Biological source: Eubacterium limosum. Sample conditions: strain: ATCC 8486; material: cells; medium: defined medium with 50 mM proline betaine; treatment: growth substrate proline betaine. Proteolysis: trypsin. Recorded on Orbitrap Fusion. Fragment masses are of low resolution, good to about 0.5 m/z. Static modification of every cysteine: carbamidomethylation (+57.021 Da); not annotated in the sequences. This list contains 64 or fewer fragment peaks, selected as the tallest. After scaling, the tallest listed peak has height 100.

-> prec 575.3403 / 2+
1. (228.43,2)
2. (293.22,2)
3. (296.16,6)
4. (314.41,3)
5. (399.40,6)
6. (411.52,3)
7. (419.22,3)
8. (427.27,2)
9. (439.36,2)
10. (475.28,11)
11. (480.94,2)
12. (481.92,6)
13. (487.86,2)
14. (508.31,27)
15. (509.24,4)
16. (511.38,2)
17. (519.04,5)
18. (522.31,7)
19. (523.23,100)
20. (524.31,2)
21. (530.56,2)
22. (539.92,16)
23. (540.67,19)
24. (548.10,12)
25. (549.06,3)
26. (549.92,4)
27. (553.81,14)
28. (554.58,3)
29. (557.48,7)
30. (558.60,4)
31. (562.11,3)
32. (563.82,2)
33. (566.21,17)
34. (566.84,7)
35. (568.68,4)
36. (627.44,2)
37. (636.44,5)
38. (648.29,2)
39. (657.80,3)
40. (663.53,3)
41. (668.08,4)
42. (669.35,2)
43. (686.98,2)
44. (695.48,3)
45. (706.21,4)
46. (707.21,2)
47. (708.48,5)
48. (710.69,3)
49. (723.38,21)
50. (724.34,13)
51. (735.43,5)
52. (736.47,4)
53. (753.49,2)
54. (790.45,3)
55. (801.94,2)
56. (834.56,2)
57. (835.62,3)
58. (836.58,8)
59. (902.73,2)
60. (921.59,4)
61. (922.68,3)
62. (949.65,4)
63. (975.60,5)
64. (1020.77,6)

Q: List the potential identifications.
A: {"LSLISQPHVR": "99%"}

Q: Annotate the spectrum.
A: 296.16 is b3-H2O; 399.40 is a4; 475.28 is y8²⁺; 508.31 is y4; 509.24 is y4 13C; 566.21 is precursor-H2O²⁺; 636.44 is y5; 723.38 is y6; 836.58 is y7; 949.65 is y8; 975.60 is b9

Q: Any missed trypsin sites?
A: It has none.